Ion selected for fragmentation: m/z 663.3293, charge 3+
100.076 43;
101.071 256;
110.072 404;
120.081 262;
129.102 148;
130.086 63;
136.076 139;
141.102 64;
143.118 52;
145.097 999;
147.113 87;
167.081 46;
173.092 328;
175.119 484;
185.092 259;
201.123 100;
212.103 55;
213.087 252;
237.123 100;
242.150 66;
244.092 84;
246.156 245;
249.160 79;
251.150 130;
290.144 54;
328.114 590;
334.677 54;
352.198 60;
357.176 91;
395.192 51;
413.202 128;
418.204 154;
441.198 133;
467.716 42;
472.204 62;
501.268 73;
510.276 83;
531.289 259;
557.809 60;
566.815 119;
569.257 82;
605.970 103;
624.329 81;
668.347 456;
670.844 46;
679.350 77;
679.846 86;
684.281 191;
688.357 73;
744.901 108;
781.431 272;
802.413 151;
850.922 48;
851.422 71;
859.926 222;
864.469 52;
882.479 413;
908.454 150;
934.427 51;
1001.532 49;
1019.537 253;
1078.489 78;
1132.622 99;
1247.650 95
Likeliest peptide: TAPDDLQDLHTLHLQDR (almost certain, 99%)
Modified residues: none
Monoisotopic mass: 1986.9759 Da
Mass error: -4.9 ppm
Bonds covered: 15 of 16
Source protein: Calpain-5 (Capn5, O08688)
Neutral mass: 1986.966 Da
Order not fixed by the main ion series: T1-A2
What each peak is:
175.12	y1
290.14	y2
418.20	y3
531.29	y4
668.35	y5
334.68	y5++
781.43	y6
882.48	y7
1019.54	y8
510.28	y8++
1132.62	y9
566.82	y9++
1247.65	y10
624.33	y10++
688.36	y11++
744.90	y12++
802.41	y13++
859.93	y14++
908.45	y15++
605.97	y15+++
173.09	b2
864.47	y7-H2O
1001.53	y8-H2O
501.27	y8-H2O++
557.81	y9-H2O++
679.35	y11-H2O++
679.85	y11-NH3++
850.92	y14-H2O++
145.10	a2
242.15	a3
185.09	PD-CO internal
213.09	PD internal
244.09	QD internal
251.15	LH internal
328.11	PDD internal
352.20	LHT internal
357.18	DLQ internal
441.20	PDDL internal
472.20	DDLQ internal
569.26	PDDLQ internal
684.28	PDDLQD internal
101.07	Imm-Q
110.07	Imm-H
851.42	y14-H2O++ iso1

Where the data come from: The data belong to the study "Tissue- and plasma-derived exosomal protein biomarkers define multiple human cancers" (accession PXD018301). Organisms in this study: Homo sapiens and Mus musculus. The study profiles the proteome of exosomes and exomeres from cancer cell lines, tissue explants, plasma and other bodily fluids to find pan-exosome markers and cancer-specific exosomal protein biomarkers. Experimental condition: strain: Pan02 (pancreatic cancer cell line); material: exosomes from cell culture supernatant; extract: sequential ultracentrifugation, tryptic digest. The digesting enzyme was trypsin. The fragmentation method was HCD.